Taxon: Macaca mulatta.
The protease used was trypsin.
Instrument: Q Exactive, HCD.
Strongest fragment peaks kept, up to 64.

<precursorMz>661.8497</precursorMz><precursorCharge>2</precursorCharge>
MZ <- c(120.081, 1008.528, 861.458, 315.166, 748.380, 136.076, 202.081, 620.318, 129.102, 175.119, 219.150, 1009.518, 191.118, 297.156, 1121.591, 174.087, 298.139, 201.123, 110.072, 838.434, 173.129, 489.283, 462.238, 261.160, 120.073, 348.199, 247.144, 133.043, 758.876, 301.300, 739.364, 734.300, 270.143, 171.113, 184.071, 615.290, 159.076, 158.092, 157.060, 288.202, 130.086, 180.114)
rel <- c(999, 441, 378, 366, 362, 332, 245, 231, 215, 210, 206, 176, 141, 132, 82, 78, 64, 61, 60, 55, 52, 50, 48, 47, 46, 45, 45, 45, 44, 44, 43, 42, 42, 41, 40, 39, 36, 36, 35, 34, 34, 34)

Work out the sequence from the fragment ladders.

The precursor ion at m/z 661.8497 carries charge 2+, so its neutral mass is 1321.685 Da.

y ions: C-terminus first, starting mass water plus a proton (19.018):
y1 175.119: +156.101 = R
y2 288.202: +113.083 = L/I
y4 489.283: +201.081 = tentatively N + S, order unknown
y5 620.318: +131.035 = M
y6 748.380: +128.062 = Q
y7 861.458: +113.078 = L/I
y8 1008.528: +147.070 = F
Delta mass, final y ion to intact peptide (MH+): 314.16 = tentatively K + W, order unknown

The b-ion series, read from the N-terminus, with a start of 1.007 (one proton):
b2 202.081: +201.074 = tentatively N + S, order unknown
b3 315.166: +113.085 = L/I
b4 462.238: +147.072 = F

From these steps alone: [gap 201.074]LFLQM[gap 201.081]LR. Mass does not tell L from I, so L stands for either.

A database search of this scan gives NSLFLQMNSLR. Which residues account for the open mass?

- NS: calculated 201.075, observed 201.074
- NS: calculated 201.075, observed 201.081
Calculated mass 1321.681 Da; observed 1321.685 Da.

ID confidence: 0.99
Identified fragments: 175.119 [y(1)+], 288.202 [y(2)+], 489.283 [y(4)+], 620.318 [y(5)+], 748.380 [y(6)+], 861.458 [y(7)+], 1008.528 [y(8)+], 202.081 [b(2)+], 315.166 [b(3)+], 462.238 [b(4)+], 158.092 [y(1)-NH3+], 184.071 [b(2)-H2O+], 297.156 [b(3)-H2O+], 298.139 [b(3)-NH3+], 174.087 [a(2)+], 173.129 [internal SL-CO], 201.123 [internal SL], 261.160 [internal LF], 120.081 [F immonium]